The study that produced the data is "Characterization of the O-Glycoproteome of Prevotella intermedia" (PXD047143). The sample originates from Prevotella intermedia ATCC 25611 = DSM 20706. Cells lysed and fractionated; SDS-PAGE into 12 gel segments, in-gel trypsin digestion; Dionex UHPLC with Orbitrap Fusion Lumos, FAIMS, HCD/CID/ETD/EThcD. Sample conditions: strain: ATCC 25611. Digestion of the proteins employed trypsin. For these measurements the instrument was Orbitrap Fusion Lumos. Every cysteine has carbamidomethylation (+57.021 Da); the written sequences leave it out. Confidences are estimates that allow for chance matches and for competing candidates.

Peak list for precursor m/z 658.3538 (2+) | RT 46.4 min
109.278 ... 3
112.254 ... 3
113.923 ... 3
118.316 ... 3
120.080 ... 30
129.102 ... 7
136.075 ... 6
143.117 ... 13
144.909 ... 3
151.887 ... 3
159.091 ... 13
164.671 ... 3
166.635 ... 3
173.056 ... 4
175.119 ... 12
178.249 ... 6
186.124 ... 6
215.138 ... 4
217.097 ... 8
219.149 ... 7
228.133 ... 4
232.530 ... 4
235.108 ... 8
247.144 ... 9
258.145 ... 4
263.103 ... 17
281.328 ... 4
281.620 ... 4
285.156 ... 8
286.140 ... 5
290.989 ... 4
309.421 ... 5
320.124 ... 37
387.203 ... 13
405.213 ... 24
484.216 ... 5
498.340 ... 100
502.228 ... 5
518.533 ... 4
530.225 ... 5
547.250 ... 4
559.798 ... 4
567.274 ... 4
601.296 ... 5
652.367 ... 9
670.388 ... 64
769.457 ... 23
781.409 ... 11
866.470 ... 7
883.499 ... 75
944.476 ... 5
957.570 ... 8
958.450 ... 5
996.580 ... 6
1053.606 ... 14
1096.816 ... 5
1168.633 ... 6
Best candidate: FDGINVGDPILR (prob. 99%)
Modifications: none
Calculated mass: 1314.6932 Da
Precursor mass error: -0.1 ppm
Explained intensity: 65%
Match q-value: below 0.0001
Measured neutral mass: 1314.693 Da
Order not shown by the fragments: G7-D8, P9-L11
Fragment matches: 175.119 -> y1, 498.340 -> y4, 670.388 -> y6, 769.457 -> y7, 883.499 -> y8, 996.580 -> y9, 1053.606 -> y10, 1168.633 -> y11, 263.103 -> b2, 320.124 -> b3, 547.250 -> b5, 866.470 -> y8-NH3, 530.225 -> b5-NH3, 235.108 -> a2, 173.056 -> internal DG, 228.133 -> internal IN, 285.156 -> internal GIN, 286.140 -> internal DGI, 120.080 -> Imm-F